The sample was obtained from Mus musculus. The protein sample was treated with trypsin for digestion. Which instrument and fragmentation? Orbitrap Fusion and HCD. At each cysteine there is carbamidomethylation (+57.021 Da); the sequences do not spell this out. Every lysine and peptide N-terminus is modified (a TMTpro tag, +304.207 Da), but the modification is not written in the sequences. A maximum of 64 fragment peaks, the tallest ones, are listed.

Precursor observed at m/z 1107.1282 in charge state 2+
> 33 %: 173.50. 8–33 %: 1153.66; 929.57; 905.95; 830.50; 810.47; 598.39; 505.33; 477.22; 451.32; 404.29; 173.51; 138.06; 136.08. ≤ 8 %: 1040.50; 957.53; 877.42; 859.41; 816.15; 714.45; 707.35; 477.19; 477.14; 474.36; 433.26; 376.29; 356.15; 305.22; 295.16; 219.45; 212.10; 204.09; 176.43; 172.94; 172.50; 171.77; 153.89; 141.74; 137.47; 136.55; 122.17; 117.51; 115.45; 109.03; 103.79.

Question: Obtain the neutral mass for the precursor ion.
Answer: The m/z less the proton mass (1.00728), all multiplied by 2, is 2212.242 Da.

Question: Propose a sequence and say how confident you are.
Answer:
* VTPVEVMPVFPDFK (0.99)

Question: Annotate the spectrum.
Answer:
ion	m/z
intact tag	305.22
a1	376.29
b1	404.29
y1	451.32
b2	505.33
y2	598.39
y4	810.47
b5	830.50
b6	929.57
y5	957.53
y7	1153.66

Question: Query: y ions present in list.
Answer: y1, y2, y4, y5 and y7.

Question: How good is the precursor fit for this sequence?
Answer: The calculated m/z is 1107.1304, so the error is -2.0 ppm.